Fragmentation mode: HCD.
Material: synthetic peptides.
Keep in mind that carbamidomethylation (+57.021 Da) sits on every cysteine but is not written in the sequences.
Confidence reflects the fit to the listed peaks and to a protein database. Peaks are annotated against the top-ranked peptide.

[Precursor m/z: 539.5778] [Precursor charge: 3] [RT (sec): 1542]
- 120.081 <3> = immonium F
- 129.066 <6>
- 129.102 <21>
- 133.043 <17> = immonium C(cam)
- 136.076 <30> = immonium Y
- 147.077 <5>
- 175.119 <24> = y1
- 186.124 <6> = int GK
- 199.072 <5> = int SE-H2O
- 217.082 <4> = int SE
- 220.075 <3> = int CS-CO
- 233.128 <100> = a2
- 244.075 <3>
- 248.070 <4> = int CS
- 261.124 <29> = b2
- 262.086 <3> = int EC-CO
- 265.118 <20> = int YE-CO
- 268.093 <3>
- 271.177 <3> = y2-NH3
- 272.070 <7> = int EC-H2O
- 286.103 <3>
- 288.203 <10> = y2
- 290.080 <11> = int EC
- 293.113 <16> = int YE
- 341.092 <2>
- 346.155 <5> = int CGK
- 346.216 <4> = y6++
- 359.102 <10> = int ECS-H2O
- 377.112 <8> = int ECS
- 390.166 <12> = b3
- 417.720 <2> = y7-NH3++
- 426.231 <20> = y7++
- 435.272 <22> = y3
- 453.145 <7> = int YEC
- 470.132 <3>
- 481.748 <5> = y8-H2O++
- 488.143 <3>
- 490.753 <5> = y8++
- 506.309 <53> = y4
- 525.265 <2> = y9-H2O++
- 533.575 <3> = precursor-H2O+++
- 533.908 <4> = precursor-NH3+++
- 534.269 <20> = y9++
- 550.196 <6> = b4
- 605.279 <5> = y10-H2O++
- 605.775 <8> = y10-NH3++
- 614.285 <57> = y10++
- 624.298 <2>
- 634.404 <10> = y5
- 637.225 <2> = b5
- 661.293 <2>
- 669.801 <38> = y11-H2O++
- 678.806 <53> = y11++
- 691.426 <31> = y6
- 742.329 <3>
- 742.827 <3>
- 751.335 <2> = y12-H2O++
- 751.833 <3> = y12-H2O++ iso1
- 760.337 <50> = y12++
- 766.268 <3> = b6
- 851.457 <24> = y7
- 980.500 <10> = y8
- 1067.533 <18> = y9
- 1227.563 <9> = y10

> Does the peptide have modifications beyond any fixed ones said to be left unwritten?
Modifications to report: none.

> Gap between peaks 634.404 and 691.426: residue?
It works out to 57.022, which fits glycine (G) (residue mass 57.021).

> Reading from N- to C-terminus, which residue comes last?
The residue is arginine (R).

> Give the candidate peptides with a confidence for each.
PYECSECGKAFLR
P(correct): 0.99

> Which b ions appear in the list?
b2, b3, b4, b5 and b6.

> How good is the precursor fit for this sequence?
Calculated m/z 539.5780 implies an error of -0.4 ppm.